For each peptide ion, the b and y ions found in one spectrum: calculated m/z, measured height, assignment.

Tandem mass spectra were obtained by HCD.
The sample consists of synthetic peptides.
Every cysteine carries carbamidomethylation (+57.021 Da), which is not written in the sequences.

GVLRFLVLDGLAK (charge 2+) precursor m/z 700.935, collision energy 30
147.1128 888 y_1
218.1499 999 y_2
388.2554 888 y_4
503.2824 222 y_5
535.8215 222 b_10^2+
616.3665 111 y_6
686.4348 222 b_6
785.5032 333 b_7
898.5873 222 b_8
975.5873 111 y_9
1013.6143 777 b_9
1070.6357 777 b_10
1183.7197 555 b_11
1254.7568 555 b_12

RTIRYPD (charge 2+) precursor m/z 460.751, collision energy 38
134.0448 280 y_1
231.0975 999 y_2
258.1561 30 b_2
264.1743 569 b_4^2+
345.7059 110 b_5^2+
371.2401 110 b_3
394.1609 120 y_3
394.2323 180 b_6^2+
550.2620 40 y_4
663.3461 220 y_5
764.3937 320 y_6

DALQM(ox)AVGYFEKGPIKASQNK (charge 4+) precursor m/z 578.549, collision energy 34
147.1128 180 y_1
187.0713 330 b_2
261.1557 110 y_2
300.1554 140 b_3
338.1928 40 y_6^2+
428.2140 50 b_4
443.2613 40 y_8^2+
449.5858 40 y_12^3+
471.7720 160 y_9^2+
476.2463 90 y_4
503.9402 40 y_13^3+
522.9473 160 y_14^3+
535.8195 200 y_10^2+
547.2834 210 y_5
555.9702 100 y_15^3+
575.2494 80 b_5
579.6492 130 y_16^3+
600.3408 140 y_11^2+
628.6610 160 y_17^3+
646.2865 80 b_6
671.3472 80 y_18^3+
673.8750 330 y_12^2+
675.3784 120 y_6
709.0419 30 y_19^3+
755.4066 130 y_13^2+
783.9174 999 y_14^2+
788.4625 70 y_7
833.4516 270 y_15^2+
868.9702 250 y_16^2+
885.5153 80 y_8
942.5367 260 y_9
1070.6317 40 y_10

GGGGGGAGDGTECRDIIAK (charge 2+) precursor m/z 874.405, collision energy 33
115.0502 29 b_2
147.1128 382 y_1
172.0717 118 b_3
218.1499 940 y_2
229.0931 147 b_4
286.1146 88 b_5
331.2340 353 y_3
343.1360 147 b_6
414.1732 147 b_7
444.3181 264 y_4
559.3450 59 y_5
581.7979 206 y_10^2+
586.2216 206 b_9
652.7496 411 b_15^2+
667.8221 118 y_12^2+
703.3406 88 y_13^2+
709.2917 176 b_16^2+
715.4461 118 y_6
731.8514 147 y_14^2+
760.3621 118 y_15^2+
765.8337 59 b_17^2+
788.8729 88 y_16^2+
801.3523 59 b_18^2+
817.3835 176 y_17^2+
845.8943 59 y_18^2+
873.3333 29 b_12
875.4767 294 y_7
1105.5670 118 y_9
1162.5885 999 y_10
1189.4651 59 b_14
1277.6155 294 y_11
1304.4921 705 b_15
1334.6368 852 y_12
1405.6740 235 y_13
1417.5760 382 b_16
1462.6954 118 y_14
1519.7169 88 y_15
1530.6602 411 b_17
1601.6973 264 b_18

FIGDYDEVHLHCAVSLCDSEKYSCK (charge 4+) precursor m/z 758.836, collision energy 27
147.1128 34 y_1
261.1598 119 b_2
318.1812 34 b_3
394.1755 34 y_3
557.2388 34 y_4
588.7366 51 y_9^2+
698.6449 34 y_17^3+
774.6819 51 y_19^3+
813.0242 34 y_20^3+
853.8628 17 y_14^2+
867.3787 119 y_21^3+
901.4084 34 y_7
905.7209 85 y_22^3+
922.3922 68 y_15^2+
924.7281 999 y_23^3+
962.4228 51 y_24^3+
962.7438 102 b_24^3+
978.9343 34 y_16^2+
1016.4354 51 y_8
1047.4637 34 y_17^2+
1066.4642 17 b_18^2+
1161.5192 34 y_19^2+
1176.4659 68 y_9
1376.5820 51 y_11

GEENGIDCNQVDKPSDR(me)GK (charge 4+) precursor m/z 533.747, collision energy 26
187.0713 430 b_2
316.1139 60 b_3
337.1850 30 y_6^2+
374.2510 10 y_3
401.2325 80 y_7^2+
430.1569 20 b_4
458.7460 120 y_8^2+
473.2333 100 y_12^3+
487.1783 50 b_5
508.2802 270 y_9^2+
511.5756 470 y_13^3+
549.2703 170 y_14^3+
568.2774 370 y_15^3+
572.3094 130 y_10^2+
600.2624 60 b_6
606.2917 240 y_16^3+
629.3309 250 y_11^2+
649.3059 280 y_17^3+
673.3628 120 y_6
709.3463 240 y_12^2+
766.8597 999 y_13^2+
801.4577 20 y_7
823.4017 80 y_14^2+
851.9125 160 y_15^2+

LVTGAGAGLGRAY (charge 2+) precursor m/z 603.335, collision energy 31
182.0812 90 y_1
213.1598 999 b_2
253.1183 50 y_2
314.2074 190 b_3
354.1954 20 y_7^2+
371.2289 40 b_4
382.7061 10 y_8^2+
409.2194 60 y_3
418.2247 30 y_9^2+
442.2660 70 b_5
446.7354 20 y_10^2+
466.2408 410 y_4
497.2592 150 y_11^2+
499.2875 30 b_6
512.7985 10 b_12^2+
570.3246 20 b_7
579.3250 130 y_5
627.3461 20 b_8
636.3464 739 y_6
707.3835 260 y_7
764.4050 949 y_8
835.4421 260 y_9
892.4636 599 y_10
993.5112 979 y_11

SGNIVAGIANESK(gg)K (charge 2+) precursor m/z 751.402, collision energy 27
145.0608 10 b_2
147.1128 30 y_1
259.1037 400 b_3
372.1878 410 b_4
389.2507 40 y_2
471.2562 200 b_5
476.2827 90 y_3
516.2776 10 y_9^2+
542.2933 140 b_6
565.8118 30 y_10^2+
599.3148 60 b_7
605.3253 40 y_4
622.3539 30 y_11^2+
679.3754 20 y_12^2+
712.3988 70 b_8
719.3682 140 y_5
783.4359 30 b_9
790.4053 380 y_6
903.4894 120 y_7
960.5109 689 y_8
1026.5215 10 b_11
1031.5480 999 y_9
1130.6165 599 y_10
1243.7004 30 y_11
1355.6914 10 b_13

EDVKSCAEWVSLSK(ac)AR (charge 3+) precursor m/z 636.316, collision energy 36
175.1190 140 y_1
245.0768 60 b_2
246.1561 20 y_2
344.1452 20 b_3
416.2616 80 y_3
472.2402 10 b_4
503.2936 430 y_4
616.3777 230 y_5
703.4097 999 y_6
790.3400 20 b_7
802.4781 250 y_7
919.3826 150 b_8
988.5574 80 y_8
1105.4619 50 b_9

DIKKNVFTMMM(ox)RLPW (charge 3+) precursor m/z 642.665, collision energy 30
205.0972 241 y_1
229.1183 155 b_2
302.1499 999 y_2
349.7134 17 b_6^2+
415.2340 34 y_3
423.2476 69 b_7^2+
425.2091 69 y_6^2+
473.7715 52 b_8^2+
485.3082 34 b_4
490.7294 34 y_7^2+
539.2917 34 b_9^2+
571.3351 86 y_4
599.3511 52 b_5
698.4196 103 b_6
718.3705 258 y_5
756.3802 155 b_12^2+
812.9222 258 b_13^2+
845.4880 52 b_7
849.4109 431 y_6
946.5356 52 b_8
980.4515 207 y_7
1077.5762 17 b_9
1081.4991 155 y_8

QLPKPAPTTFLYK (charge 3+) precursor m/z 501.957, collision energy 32
147.1128 340 y_1
242.1499 200 b_2
282.6788 20 b_5^2+
285.6679 30 y_4^2+
310.1761 500 y_2
336.1918 30 y_5^2+
339.2027 10 b_3
423.2602 290 y_3
435.2420 659 y_7^2+
470.7606 10 y_8^2+
519.2869 190 y_9^2+
564.3504 10 b_5
570.3286 320 y_4
583.3344 150 y_10^2+
631.8608 130 y_11^2+
635.3875 30 b_6
671.3763 420 y_5
688.4028 20 y_12^2+
772.4240 400 y_6
869.4767 769 y_7
940.5139 130 y_8
1037.5667 999 y_9
1081.6040 10 b_10
1165.6616 20 y_10

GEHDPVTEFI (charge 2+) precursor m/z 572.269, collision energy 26
132.1019 260 y_1
279.1703 579 y_2
368.6667 20 b_7^2+
408.2129 30 y_3
433.1880 210 b_8^2+
439.1572 140 b_4
506.7222 90 b_9^2+
509.2606 20 y_4
536.2100 20 b_5
635.2784 190 b_6
736.3260 120 b_7
865.3687 999 b_8
1012.4371 400 b_9

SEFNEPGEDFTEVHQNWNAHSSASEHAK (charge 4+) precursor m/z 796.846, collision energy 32
147.1128 150 y_1
217.0819 729 b_2
218.1499 180 y_2
355.2088 150 y_3
364.1503 170 b_3
477.2254 140 y_9^2+
478.1932 100 b_4
484.2514 40 y_4
512.7440 50 y_10^2+
569.7654 30 y_11^2+
571.2834 100 y_5
607.2358 280 b_5
642.3206 90 y_6
662.8051 40 y_12^2+
719.8265 80 y_13^2+
727.3350 70 y_19^3+
729.3526 160 y_7
765.6773 50 y_20^3+
783.8558 130 y_14^2+
816.3846 330 y_8
827.6987 80 y_22^3+
852.3853 380 y_15^2+
860.0496 999 y_23^3+
901.9195 170 y_16^2+
953.4435 150 y_9
966.4408 110 y_17^2+
1024.4806 100 y_10
1090.4988 170 y_19^2+
1116.4669 30 b_19^2+
1138.5236 100 y_11
1148.0123 120 y_20^2+
1241.0443 120 y_22^2+
1289.5707 90 y_23^2+
1438.6459 50 y_13